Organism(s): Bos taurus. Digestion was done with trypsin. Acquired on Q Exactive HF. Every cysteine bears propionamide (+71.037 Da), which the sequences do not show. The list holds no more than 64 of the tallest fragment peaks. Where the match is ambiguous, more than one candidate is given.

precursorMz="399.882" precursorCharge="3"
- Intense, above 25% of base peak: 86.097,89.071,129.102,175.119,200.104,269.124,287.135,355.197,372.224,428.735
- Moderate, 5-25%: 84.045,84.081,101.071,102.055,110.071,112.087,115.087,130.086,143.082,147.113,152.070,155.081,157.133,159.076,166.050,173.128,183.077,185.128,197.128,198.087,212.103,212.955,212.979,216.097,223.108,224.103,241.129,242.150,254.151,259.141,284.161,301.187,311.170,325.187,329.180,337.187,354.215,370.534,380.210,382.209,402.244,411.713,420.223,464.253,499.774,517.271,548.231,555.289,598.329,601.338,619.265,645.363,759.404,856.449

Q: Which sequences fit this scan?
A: AQAAPNKDVQR
Certainty: 99%

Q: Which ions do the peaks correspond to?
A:
84.045: immonium Q-NH3
84.081: immonium K-NH3
101.071: immonium Q
112.087: immonium R-NH3
175.119: y1
183.077: b2-NH3
200.104: b2
259.141: y4²⁺
380.210: y6²⁺
402.244: y3
420.223: y7-NH3²⁺
428.735: y7²⁺
464.253: y8²⁺
499.774: y9²⁺
517.271: y4
555.289: y10-NH3²⁺
645.363: y5
759.404: y6
856.449: y7

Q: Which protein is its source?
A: Alanine--tRNA ligase (AARS1, A0AAA9T5V4), residues 850 to 860 (shared; other genes: 1).